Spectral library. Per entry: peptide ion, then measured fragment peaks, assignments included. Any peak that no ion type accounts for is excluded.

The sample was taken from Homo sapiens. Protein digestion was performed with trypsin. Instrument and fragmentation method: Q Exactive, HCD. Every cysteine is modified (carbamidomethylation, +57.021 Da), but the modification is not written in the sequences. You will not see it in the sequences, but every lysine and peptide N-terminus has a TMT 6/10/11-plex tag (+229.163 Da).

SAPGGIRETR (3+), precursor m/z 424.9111
158.092 30 y1-NH3
175.119 100 y1
230.170 90 cleaved tag
276.166 79 y2
317.202 27 b1
360.243 24 a2
388.239 95 b2
405.209 20 y3
434.734 22 y8-NH3(2+)
434.764 18 b7(2+)
443.249 19 y8(2+)
485.287 30 b3
542.313 24 b4
544.283 36 y4-NH3
599.335 53 b5
714.390 10 y6-NH3
771.411 43 y7-NH3
868.455 11 y8-NH3
Match confidence: secure

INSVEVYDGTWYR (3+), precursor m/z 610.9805
136.076 60 immonium Y
159.092 39 immonium W
175.119 46 y1
230.171 54 cleaved tag
315.258 6 a1
321.156 7 y2-NH3
343.255 24 b1
457.298 39 b2
516.336 24 a3
524.263 12 y3
526.320 19 b3-H2O
544.330 79 b3
615.405 19 a4
643.400 49 b4
682.330 81 y5
744.445 14 a5
772.441 100 b5
871.509 15 b6
960.422 35 y7
1059.493 11 y8
Match confidence: secure